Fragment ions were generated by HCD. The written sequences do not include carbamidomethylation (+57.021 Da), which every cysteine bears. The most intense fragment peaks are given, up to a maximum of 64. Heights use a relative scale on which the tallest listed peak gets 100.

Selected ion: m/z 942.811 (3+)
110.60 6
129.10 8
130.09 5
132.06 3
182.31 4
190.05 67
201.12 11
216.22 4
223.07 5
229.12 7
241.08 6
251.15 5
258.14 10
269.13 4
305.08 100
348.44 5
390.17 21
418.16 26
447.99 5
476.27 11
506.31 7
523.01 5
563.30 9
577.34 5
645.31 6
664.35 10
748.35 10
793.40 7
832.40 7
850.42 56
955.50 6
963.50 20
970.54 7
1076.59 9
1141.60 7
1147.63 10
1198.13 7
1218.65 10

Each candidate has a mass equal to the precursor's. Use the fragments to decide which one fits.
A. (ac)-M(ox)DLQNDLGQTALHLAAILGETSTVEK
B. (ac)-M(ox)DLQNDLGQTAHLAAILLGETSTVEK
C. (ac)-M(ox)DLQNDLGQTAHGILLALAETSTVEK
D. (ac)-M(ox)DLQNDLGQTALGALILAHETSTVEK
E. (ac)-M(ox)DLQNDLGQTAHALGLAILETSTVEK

It is A, (ac)-M(ox)DLQNDLGQTALHLAAILGETSTVEK.

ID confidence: 0.99
Peak annotations:
y1-H2O	129.10
y1-NH3	130.09
b1	190.05
internal-TV	201.12
internal-DL	229.12
b2-CH4SO	241.08
internal-LH	251.15
y2-H2O	258.14
b2	305.08
a3	390.17
b3	418.16
y4	476.27
y5	563.30
y6	664.35
b13^2	748.35
y7	793.40
y8-H2O	832.40
y8	850.42
y9	963.50
y10	1076.59
y11	1147.63
y12	1218.65